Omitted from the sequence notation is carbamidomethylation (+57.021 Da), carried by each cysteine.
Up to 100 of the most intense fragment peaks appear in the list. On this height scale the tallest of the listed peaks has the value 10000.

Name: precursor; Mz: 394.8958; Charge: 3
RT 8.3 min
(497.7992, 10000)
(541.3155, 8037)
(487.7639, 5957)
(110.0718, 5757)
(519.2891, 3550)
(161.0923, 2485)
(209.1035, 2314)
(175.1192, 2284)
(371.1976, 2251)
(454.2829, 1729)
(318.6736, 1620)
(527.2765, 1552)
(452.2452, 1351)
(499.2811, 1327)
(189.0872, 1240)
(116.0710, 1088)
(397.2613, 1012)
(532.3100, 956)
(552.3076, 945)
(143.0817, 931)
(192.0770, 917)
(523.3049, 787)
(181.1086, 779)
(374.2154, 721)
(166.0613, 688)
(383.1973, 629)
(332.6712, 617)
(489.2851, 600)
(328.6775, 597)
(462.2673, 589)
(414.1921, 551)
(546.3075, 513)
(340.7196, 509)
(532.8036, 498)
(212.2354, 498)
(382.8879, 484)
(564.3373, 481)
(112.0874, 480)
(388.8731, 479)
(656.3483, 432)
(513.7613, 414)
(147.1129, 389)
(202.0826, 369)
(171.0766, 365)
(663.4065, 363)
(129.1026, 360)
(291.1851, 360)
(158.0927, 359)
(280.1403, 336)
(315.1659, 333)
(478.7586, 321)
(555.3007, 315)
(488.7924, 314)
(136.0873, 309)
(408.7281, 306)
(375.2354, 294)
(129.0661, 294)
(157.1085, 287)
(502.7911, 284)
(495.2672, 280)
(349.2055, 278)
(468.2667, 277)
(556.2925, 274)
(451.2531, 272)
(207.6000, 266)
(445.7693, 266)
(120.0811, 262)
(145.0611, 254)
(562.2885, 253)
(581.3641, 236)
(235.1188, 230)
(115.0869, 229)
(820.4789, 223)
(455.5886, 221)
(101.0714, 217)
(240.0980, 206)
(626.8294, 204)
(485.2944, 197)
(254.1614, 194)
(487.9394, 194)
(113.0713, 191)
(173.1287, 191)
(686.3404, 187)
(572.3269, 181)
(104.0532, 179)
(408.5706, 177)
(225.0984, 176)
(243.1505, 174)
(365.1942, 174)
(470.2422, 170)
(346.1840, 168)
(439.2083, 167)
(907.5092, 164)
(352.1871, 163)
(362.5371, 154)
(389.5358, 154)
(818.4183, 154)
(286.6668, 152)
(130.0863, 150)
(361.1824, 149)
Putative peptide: TSSNLVIHRR
Conf.: almost certain, 99%
Modifications: none
Elemental formula: C49H87N19O15
Calculated monoisotopic mass: 1181.6629 Da
Protein match: Zinc finger protein 692 (ZNF692, Q9BU19)
Species: Homo sapiens
Neutral mass: 1181.666 Da
Residues whose order the peaks leave open: I7-R9
What each peak is: {"497.80": "y8++", "541.32": "y9++", "110.07": "immonium H", "161.09": "a2", "175.12": "y1", "454.28": "y7++", "189.09": "b2", "397.26": "y6++", "532.31": "y9-H2O++", "489.29": "y8-NH3++", "340.72": "y5++", "532.80": "y9-NH3++", "564.34": "y4-NH3", "112.09": "immonium R-NH3", "202.08": "internal SN", "171.08": "b2-H2O", "663.41": "y5-NH3", "291.19": "y4++", "158.09": "y1-NH3", "315.17": "internal SNL", "488.79": "y8-H2O++", "157.11": "y1-H2O", "451.25": "y3-NH3", "445.77": "y7-NH3++", "581.36": "y4"}
Likely interfering peptide: RPCLHGSSLR [z=3] - b2 254.16, y3 375.24, b3 414.19, y4 462.27, y5 519.29, b4 527.28, y6 656.35

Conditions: The sample derives from Homo sapiens. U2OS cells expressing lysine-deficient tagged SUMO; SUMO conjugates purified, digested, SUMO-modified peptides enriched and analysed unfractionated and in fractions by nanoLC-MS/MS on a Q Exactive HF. The digest was prepared with trypsin. Fragmentation: HCD.